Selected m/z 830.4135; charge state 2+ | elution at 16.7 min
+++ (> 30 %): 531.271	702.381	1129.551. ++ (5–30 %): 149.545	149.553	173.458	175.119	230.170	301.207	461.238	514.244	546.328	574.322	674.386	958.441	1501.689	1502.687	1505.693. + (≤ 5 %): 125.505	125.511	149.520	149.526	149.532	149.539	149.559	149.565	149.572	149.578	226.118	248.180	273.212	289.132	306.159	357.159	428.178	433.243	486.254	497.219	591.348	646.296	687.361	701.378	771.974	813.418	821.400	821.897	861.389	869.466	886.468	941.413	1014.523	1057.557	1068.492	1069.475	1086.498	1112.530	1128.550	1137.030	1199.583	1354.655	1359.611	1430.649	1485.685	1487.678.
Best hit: [+229.1629]-AC[+57.0215]LQPSQDPQMR [99%]
Modified residues: a TMT 6/10/11-plex tag on the N-terminus and carbamidomethylation on C2
Theoretical neutral mass: 1658.8072 Da
Mass error: +3.2 ppm
Explained intensity: 78%
Bond coverage: 10 of 11
Protein: Dynein axonemal assembly factor 5 (DNAAF5, Q86Y56)
Residues: 611-622
Protein's organism: Homo sapiens
Neutral mass: 1658.812 Da
Residues the ladder does not order: P9-Q10
Interpreted peaks:
y1 175.119
y2 306.159
y4 531.271
y5 646.296
y7 861.389
y8 958.441
y9 1086.498
y10 1199.583
y11 1359.611
b1 301.207
b2 461.238
b3 574.322
b4 702.381
b6 886.468
b7 1014.523
b8 1129.551
b10 1354.655
y2-NH3 289.132
y4-NH3 514.244
y8-NH3 941.413
y9-H2O 1068.492
y9-NH3 1069.475
b8-NH3 1112.530
a1 273.212
a2 433.243
a3 546.328
a4 674.386
prec-H2O^2 821.400
prec-NH3^2 821.897
internal QP 226.118
internal PQM 357.159
internal PSQD 428.178
cleaved tag 230.170

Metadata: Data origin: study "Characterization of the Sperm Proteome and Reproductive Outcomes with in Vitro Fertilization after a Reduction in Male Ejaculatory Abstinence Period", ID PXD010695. The sample material stems from Homo sapiens. Sample conditions: material: sperm from semen; clinical group: normal. Protease: trypsin. Peptides were fragmented with HCD and the spectra were recorded on Orbitrap Fusion.